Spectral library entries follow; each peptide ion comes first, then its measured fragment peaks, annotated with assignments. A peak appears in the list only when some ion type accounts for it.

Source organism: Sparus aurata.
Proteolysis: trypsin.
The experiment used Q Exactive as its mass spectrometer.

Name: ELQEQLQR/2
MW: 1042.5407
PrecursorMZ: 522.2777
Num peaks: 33
84.045 49 Imm-E-18
86.097 58 Imm-L/I
101.071 100 Imm-Q
102.055 17 a1
112.087 3 Imm-R-17
158.092 4 y1-17
175.118 55 y1
215.138 93 a2
225.122 37 b2-18
230.113 4 int(QE-28)
240.097 10 int(QE-18)
242.149 17 int(LQ)
243.133 11 b2
258.107 21 int(QE)
286.150 18 y2-17
303.176 53 y2
353.180 40 b3-18
368.154 3 int(QEQ-18)
371.190 5 b3
386.164 4 int(QEQ)
392.207 42 y6-18^2+
399.233 6 y3-17
416.259 51 y3
482.222 10 b4-18
526.308 4 y4-18
527.291 14 y4-17
544.318 52 y4
655.349 11 y5-18
656.332 8 y5-17
673.359 81 y5
783.404 6 y6-18
784.391 24 y6-17
801.417 56 y6
Estimated confidence: confident, 99%

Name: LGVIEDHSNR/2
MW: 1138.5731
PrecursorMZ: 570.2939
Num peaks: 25
84.045 16 Imm-E-18
86.097 100 Imm-L/I
88.040 6 Imm-D
102.055 14 Imm-E
110.071 36 Imm-H
112.087 6 Imm-R-17
129.102 51 int(GV-28)
143.118 6 a2
157.097 10 int(GV)
171.113 33 b2
175.119 25 y1
215.139 7 int(IE-28)
242.186 6 a3
243.134 9 int(IE)
270.181 53 b3
370.159 9 y6-18^2+
376.194 13 y3
435.707 18 y7^2+
485.241 12 y8^2+
513.252 55 y4
628.278 26 y5
739.310 6 y6-18
757.321 65 y6
870.406 32 y7
969.469 6 y8
Estimated confidence: confident, 99%

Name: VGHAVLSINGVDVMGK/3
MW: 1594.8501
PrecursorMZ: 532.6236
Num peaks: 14
110.071 63 Imm-H
129.102 100 a2
130.086 39 y1-17
147.112 56 y1
187.107 15 y2-17
204.133 23 y2
335.172 21 y3
365.188 20 b4
464.259 19 b5
549.267 26 y5
646.364 19 b7-18
664.374 25 b7
705.360 41 y7
819.400 18 y8
Estimated confidence: confident, 99%

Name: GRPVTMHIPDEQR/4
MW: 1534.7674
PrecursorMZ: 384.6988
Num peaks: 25
110.071 100 Imm-H
112.087 8 Imm-R-17
158.092 11 y1-17
175.118 64 y1
197.102 42 b2-17
214.129 30 b2
286.149 28 y2-17
303.176 43 y2
311.181 8 b3
370.152 22 int(TMH)
382.188 12 int(MHI)
382.253 12 a4
390.200 53 b7^2+
410.251 8 b4
414.207 27 y3-18
432.218 24 y3
446.742 13 b8^2+
547.244 8 y4
614.341 7 a6
626.285 7 y5-18
627.269 7 y5-17
642.336 38 b6
644.296 32 y5
757.379 8 y6
779.393 19 b7
Estimated confidence: confident, 99%

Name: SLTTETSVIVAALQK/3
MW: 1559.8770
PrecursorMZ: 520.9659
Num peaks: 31
129.102 43 y1-18
130.086 23 y1-17
143.117 11 int(VA-28)
147.112 24 y1
157.133 9 int(AL-28)
171.112 13 int(VA)
173.128 100 a2
175.107 8 int(TT-28)
185.091 16 int(TT-18)
185.127 9 int(AL)
185.164 23 int(VI-28)
201.122 46 b2
203.101 13 int(TT)
213.159 14 int(VI)
215.138 7 int(LT)
242.149 27 int(LQ)
256.164 7 int(AAL)
257.159 11 y2-18
258.143 21 y2-17
275.170 20 y2
314.133 11 int(TTE-18)
332.143 7 int(TTE)
355.232 11 int(IVAA)
385.205 7 b4-18
388.253 21 y3
459.290 29 y4
530.327 64 y5
629.395 66 y6
702.325 7 b7-18
742.478 37 y7
801.393 12 b8-18
Estimated confidence: confident, 99%